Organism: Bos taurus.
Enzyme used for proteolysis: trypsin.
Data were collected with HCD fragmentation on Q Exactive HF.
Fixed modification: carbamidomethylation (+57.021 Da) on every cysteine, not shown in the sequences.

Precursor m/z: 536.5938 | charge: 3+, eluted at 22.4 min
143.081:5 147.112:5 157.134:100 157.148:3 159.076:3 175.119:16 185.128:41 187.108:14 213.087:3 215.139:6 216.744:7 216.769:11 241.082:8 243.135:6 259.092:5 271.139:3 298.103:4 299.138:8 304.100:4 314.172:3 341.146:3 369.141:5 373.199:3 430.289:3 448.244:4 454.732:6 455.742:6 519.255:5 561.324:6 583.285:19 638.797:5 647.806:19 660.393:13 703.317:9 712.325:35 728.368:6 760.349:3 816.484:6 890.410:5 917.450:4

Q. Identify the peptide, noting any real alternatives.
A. {"ALEEGAEYGEEVRR": "99%"}

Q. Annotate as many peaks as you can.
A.
ion	m/z
a2	157.134
y1	175.119
b2	185.128
internal-LE-CO	215.139
internal-EE-H2O	241.082
internal-LE	243.135
internal-EE	259.092
b3	314.172
y6²⁺	373.199
y3	430.289
y7²⁺	454.732
y8²⁺	519.255
y10²⁺	583.285
y11-H2O²⁺	638.797
y11²⁺	647.806
y12-H2O²⁺	703.317
y12²⁺	712.325
y6-NH3	728.368
y13-NH3²⁺	760.349
Further peaks fit a co-eluting peptide: AANGVVLATEK, 2+, precursor 536.80. Ions: b2 143.081, y1 147.112, y4 448.244, y5 561.324, y6 660.393, y8 816.484